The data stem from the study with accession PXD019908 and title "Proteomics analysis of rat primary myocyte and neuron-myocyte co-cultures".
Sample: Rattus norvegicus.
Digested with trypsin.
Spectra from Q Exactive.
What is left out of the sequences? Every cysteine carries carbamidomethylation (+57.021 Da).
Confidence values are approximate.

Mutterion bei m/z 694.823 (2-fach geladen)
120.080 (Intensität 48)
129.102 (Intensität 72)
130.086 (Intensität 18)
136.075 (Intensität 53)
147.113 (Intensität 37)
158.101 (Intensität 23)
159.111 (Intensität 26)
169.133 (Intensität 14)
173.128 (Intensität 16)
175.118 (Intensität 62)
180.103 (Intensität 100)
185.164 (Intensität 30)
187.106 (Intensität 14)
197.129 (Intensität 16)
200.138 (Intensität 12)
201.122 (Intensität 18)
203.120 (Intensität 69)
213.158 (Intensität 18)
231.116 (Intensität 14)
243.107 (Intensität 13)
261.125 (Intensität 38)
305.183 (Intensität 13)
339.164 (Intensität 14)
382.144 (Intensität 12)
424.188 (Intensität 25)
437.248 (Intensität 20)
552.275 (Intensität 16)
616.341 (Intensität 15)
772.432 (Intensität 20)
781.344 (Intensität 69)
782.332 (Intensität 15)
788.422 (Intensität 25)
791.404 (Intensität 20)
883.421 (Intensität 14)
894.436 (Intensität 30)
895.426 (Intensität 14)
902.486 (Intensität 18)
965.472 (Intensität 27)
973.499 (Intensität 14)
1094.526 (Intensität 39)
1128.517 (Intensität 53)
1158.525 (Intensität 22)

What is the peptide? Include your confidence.
LM[Oxidation]YAIGGDDYVR, probability 0.90

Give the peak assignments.
| m/z | ion |
|---|---|
| 781.344 | y7 |
| 175.118 | y1 |
| 1128.517 | y10 |
| 136.075 | immonium Y |
| 261.125 | b2 |
| 894.436 | y8 |
| 965.472 | y9 |
| 424.188 | b3 |
| 437.248 | y3 |
| 552.275 | y4 |
| 197.129 | b2-CH4SO |
| 382.144 | int. M[Oxidation]YA |

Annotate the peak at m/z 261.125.
m/z: 261.125 | Ion: b2 | Description: the first 2 residues (LM), charge 1+

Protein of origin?
Prenylcysteine oxidase 1 (Pcyox1, Q99ML5), residues 182 to 193.